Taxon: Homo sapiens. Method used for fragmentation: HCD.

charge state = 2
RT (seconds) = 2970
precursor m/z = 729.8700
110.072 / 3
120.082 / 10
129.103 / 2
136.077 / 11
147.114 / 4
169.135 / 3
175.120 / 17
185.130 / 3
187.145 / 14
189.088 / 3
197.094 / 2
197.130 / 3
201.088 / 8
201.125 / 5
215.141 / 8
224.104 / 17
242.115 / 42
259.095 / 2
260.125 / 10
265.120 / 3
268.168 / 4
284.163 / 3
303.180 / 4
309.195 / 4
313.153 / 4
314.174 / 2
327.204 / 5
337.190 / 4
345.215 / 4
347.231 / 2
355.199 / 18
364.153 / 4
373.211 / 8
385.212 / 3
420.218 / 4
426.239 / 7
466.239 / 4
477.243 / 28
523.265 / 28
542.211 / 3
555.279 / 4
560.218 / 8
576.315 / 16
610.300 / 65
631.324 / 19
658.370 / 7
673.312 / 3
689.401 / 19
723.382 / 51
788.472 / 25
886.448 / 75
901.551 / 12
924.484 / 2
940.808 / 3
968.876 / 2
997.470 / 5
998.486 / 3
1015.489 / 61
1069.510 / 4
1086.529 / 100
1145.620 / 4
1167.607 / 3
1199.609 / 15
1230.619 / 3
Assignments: Y immonium (136.077); y1 (175.120); internal IA (185.130); internal TI-CO (187.145); internal ST (189.088); internal TI-H2O (197.130); internal AE (201.088); internal IS (201.125); internal TI (215.141); b3-H2O (242.115); b3 (260.125); y2 (303.180); internal IAE (314.174); a4 (345.215); b4-H2O (355.199); internal AEY (364.153); b4 (373.211); b5-H2O (426.239); y3 (466.239); y4 (523.265); b6-H2O (555.279); y5 (610.300); y6 (723.382); y7 (886.448); y8 (1015.489); y9-NH3 (1069.510); y9 (1086.529); y10 (1199.609)
Best match: ASTIAEYISGYQR (0.99)
Theoretical neutral mass: 1457.7151 Da | Precursor mass error: +7.1 ppm | Matched intensity: 70% | Protein match: Regenerating islet-derived protein 4 (REG4, Q9BYZ8) | Protein positions: 76-88 | Species: Homo sapiens | Residues the ladder does not order: A1-T3